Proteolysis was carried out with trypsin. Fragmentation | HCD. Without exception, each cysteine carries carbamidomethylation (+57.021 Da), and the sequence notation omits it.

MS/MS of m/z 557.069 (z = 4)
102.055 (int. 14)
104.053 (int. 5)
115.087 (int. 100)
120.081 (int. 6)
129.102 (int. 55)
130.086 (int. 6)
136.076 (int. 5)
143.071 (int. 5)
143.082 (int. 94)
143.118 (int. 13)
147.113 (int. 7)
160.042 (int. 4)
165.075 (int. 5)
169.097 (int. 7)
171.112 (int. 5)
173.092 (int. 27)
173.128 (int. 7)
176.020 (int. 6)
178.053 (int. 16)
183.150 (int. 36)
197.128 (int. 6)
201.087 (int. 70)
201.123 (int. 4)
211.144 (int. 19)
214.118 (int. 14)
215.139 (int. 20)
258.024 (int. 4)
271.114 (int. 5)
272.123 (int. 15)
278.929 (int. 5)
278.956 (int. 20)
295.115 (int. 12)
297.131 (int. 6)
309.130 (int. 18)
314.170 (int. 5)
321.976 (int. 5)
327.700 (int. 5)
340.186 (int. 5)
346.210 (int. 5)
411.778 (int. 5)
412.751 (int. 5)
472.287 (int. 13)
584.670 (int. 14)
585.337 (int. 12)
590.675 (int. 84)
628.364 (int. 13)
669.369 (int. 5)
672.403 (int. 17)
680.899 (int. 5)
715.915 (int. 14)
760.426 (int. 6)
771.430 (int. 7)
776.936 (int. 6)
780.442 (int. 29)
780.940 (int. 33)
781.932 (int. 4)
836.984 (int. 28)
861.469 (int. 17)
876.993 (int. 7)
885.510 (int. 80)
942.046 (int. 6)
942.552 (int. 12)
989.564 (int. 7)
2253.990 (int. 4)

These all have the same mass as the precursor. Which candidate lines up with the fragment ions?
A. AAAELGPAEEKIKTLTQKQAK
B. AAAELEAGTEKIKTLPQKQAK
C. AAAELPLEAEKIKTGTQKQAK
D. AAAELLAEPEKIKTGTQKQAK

It's C: AAAELPLEAEKIKTGTQKQAK. Match counts for b and y ions: 8 for A, 8 for B, 14 for C and 11 for D.

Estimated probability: 0.99
Peak labels:
147.113,y1 +K
346.210,y3 +QA
760.426,y7
861.469,y8 +T
989.564,y9 +K
715.915,y13^2+
780.442,y14^2+ +E
836.984,y15^2+ +L
885.510,y16^2+ +P
590.675,y16^3+
942.046,y17^2+ +L
628.364,y17^3+
143.082,b2 +AA
214.118,b3 +A
129.102,y1-H2O
130.086,y1-NH3
201.123,y2-NH3
585.337,y5-NH3
771.430,y14-H2O^2+
876.993,y16-NH3^2+
115.087,a2
173.092,int(AE-CO)
183.150,int(LP-CO)
201.087,int(AE)
211.144,int(LP)
272.123,int(AAE)
314.170,int(AEL)
340.186,int(ELP)
102.055,imm. E
780.940,y14^2+ isotope
942.552,y17^2+ isotope